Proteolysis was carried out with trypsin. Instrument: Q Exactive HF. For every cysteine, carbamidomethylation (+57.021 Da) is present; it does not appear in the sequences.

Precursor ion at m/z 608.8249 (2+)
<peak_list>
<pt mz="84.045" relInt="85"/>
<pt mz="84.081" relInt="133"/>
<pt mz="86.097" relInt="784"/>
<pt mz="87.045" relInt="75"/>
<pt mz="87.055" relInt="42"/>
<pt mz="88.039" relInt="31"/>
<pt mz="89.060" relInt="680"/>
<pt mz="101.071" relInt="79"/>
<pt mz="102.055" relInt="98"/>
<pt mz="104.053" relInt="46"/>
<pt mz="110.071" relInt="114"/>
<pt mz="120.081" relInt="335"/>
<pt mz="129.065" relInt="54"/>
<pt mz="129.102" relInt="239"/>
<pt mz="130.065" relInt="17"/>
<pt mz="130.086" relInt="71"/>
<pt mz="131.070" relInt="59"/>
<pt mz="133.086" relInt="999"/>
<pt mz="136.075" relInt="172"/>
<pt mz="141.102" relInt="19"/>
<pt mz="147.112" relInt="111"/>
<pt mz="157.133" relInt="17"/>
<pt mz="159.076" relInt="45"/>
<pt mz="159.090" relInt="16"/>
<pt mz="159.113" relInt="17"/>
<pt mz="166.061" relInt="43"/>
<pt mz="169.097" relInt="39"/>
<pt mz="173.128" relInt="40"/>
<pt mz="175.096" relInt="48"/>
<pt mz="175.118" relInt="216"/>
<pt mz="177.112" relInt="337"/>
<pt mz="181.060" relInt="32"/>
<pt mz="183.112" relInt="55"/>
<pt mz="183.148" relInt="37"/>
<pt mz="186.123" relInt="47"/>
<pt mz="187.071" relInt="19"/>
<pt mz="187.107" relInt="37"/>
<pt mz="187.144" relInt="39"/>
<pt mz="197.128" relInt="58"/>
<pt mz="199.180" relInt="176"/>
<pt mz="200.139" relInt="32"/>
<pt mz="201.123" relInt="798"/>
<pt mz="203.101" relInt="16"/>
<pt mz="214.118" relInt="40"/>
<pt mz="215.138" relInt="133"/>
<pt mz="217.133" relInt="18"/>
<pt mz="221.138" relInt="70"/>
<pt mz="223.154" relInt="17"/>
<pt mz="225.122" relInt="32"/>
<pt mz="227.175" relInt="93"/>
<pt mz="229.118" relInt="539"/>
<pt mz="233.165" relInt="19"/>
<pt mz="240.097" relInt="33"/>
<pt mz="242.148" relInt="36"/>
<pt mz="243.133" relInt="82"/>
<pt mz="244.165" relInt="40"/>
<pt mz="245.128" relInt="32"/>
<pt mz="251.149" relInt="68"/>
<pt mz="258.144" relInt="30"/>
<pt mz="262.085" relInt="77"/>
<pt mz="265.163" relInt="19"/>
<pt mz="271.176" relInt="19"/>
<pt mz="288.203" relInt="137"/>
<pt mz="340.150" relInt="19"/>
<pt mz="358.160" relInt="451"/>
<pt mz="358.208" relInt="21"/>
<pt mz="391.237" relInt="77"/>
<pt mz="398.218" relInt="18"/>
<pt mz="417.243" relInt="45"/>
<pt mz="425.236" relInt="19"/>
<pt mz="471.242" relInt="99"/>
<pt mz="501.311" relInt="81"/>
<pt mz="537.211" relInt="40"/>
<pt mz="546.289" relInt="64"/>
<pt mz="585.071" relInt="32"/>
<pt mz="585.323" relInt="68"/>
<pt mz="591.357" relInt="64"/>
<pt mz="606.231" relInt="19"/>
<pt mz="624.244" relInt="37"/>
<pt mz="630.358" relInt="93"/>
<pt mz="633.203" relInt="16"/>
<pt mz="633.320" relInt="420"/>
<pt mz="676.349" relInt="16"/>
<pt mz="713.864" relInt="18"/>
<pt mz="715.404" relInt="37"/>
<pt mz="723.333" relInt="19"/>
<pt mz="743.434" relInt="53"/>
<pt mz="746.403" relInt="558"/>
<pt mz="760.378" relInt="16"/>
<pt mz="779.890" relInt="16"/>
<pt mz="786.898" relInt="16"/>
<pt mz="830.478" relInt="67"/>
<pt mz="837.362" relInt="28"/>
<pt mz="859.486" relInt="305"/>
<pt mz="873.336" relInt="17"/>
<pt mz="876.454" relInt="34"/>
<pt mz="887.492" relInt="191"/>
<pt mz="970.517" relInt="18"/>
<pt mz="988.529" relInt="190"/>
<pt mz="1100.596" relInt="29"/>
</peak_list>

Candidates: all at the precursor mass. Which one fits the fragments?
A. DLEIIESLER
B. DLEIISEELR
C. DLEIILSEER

Candidate B. Tally of matched b and y ions: 9 for A, 11 for B and 8 for C.

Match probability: 99%
What each peak is: Imm-E-H2O at 84.045 | Imm-L/I at 86.097 | a(1) at 88.039 | Imm-E at 102.055 | y(1) at 175.118 | int. II-CO at 199.180 | a(2) at 201.123 | int. LE-CO at 215.138 | int. LE-H2O at 225.122 | int. II at 227.175 | b(2) at 229.118 | int. LE at 243.133 | y(2)-NH3 at 271.176 | y(2) at 288.203 | b(3)-H2O at 340.150 | b(3) at 358.160 | y(3) at 417.243 | b(4) at 471.242 | y(4) at 546.289 | y(5) at 633.320 | y(6) at 746.403 | y(7) at 859.486 | y(8)-H2O at 970.517 | y(8) at 988.529